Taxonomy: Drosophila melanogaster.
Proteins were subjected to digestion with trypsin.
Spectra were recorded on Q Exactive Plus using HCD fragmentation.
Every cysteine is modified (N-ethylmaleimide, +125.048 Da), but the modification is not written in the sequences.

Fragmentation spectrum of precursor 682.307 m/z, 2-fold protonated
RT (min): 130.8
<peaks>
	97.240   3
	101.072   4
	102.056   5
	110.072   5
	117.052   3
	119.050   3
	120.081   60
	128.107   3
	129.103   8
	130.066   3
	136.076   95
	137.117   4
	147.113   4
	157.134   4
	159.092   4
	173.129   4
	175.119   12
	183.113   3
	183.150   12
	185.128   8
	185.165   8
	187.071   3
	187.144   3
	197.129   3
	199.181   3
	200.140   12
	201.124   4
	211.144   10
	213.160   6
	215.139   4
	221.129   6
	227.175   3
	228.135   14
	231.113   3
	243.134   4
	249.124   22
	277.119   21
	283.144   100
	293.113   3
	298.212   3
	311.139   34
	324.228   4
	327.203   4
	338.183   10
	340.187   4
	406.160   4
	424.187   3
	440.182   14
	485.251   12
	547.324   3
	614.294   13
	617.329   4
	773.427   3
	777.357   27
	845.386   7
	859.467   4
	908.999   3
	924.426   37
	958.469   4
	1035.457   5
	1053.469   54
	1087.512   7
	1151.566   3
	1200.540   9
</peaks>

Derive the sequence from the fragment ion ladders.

A neutral mass of 1362.599 Da follows from the precursor at m/z 682.307 with charge 2+.

y ladder (C-terminus first), start = water + proton (19.018):
y1 175.119: +156.101 = R
y2 338.183: +163.064 = Y
y3 485.251: +147.068 = F
y4 614.294: +129.043 = E
y5 777.357: +163.063 = Y
y6 924.426: +147.069 = F
y7 1053.469: +129.043 = E
y8 1200.540: +147.071 = F
Mass difference, last y ion to MH+: 163.07 = Y

The b-ion series, read from the N-terminus, with a start of 1.007 (one proton):
b2 311.139: +310.132 = maybe F + Y; order not shown
b3 440.182: +129.043 = E

The matched peptide is YFEFYEFYR, calculated mass 1362.592 Da.

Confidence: 0.99
Fragment ions: 102.06 is immonium E | 120.08 is immonium F | 136.08 is immonium Y | 175.12 is y_1 | 249.12 is internal FE-CO | 277.12 is internal FE | 283.14 is a_2 | 293.11 is internal YE | 311.14 is b_2 | 338.18 is y_2 | 424.19 is internal FEF | 440.18 is b_3 | 485.25 is y_3 | 614.29 is y_4 | 777.36 is y_5 | 924.43 is y_6 | 1035.46 is y_7-H2O | 1053.47 is y_7 | 1200.54 is y_8